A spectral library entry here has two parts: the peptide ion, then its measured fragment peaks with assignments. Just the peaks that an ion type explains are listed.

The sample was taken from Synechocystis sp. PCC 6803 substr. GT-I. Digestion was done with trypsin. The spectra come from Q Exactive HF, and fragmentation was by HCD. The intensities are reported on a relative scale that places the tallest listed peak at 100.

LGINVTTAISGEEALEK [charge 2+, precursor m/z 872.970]
129.103 17 y1-18
147.113 15 y1
398.239 20 b4
469.314 19 a5
497.308 19 b5
571.310 12 y5-18
775.384 16 y7
862.415 40 y8
975.498 43 y9
1046.538 30 y10
1147.586 45 y11
1248.633 100 y12
1347.700 19 y13
ID confidence: 99%

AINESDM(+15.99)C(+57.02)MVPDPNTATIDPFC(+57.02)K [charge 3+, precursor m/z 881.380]
295.140 12 int PNT-18
307.143 18 y2
313.151 14 int PNT
428.214 12 b4
551.265 100 y4
623.302 20 y11-18(2+)
632.307 38 y11(2+)
666.292 25 y5
738.346 23 y13(2+)
779.374 15 y6
937.341 16 b8
951.461 31 y8
1052.510 19 y9
1068.379 13 b9
1167.444 14 b10
1245.600 11 y11-18
1263.605 29 y11
1458.664 10 y13-17
1475.681 34 y13
ID confidence: 95%

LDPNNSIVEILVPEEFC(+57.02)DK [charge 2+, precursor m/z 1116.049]
212.103 10 int PN
326.146 15 int PNN
356.145 2 int PEE
413.177 8 int PNNS
422.171 8 y3
526.263 7 a5
554.255 2 b5
569.240 9 y4
623.279 4 b6-18
624.265 4 b6-17
625.332 6 int PNNSIV
641.290 6 b6
663.248 3 int PEEFC(+57.02)
698.279 5 y5
736.364 6 b7-18
737.348 6 b7-17
754.373 14 b7
778.273 8 int PEEFC(+57.02)D
853.440 4 b8
906.364 4 y7-18
924.377 100 y7
965.463 4 b9-17
982.484 8 b9
1023.445 22 y8
1078.542 2 b10-17
1095.564 6 b10
1136.531 22 y9
1208.655 4 b11
1249.615 11 y10
1378.658 17 y11
1477.726 22 y12
1590.813 6 y13
1677.831 6 y14
ID confidence: 99%

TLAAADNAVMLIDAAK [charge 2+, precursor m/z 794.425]
115.087 4 int AA-28
129.102 6 y1-18
130.086 3 y1-17
143.081 13 int AA
147.112 14 y1
187.144 100 a2
197.128 3 b2-18
201.124 3 y2-17
215.139 80 b2
218.150 4 y2
268.166 7 b3-18
286.176 57 b3
289.187 13 y3
301.114 8 int ADN
329.145 4 int AAAD
329.219 4 a4
339.203 7 b4-18
357.213 15 b4
372.151 7 int AADN
404.214 24 y4
410.240 10 b5-18
517.298 20 y5
630.382 17 y6
761.423 38 y7
860.490 38 y8
931.528 16 y9
1045.572 18 y10
1143.571 4 y11-17
1160.599 37 y11
1231.635 33 y12
1302.670 24 y13
1373.708 31 y14
ID confidence: 99%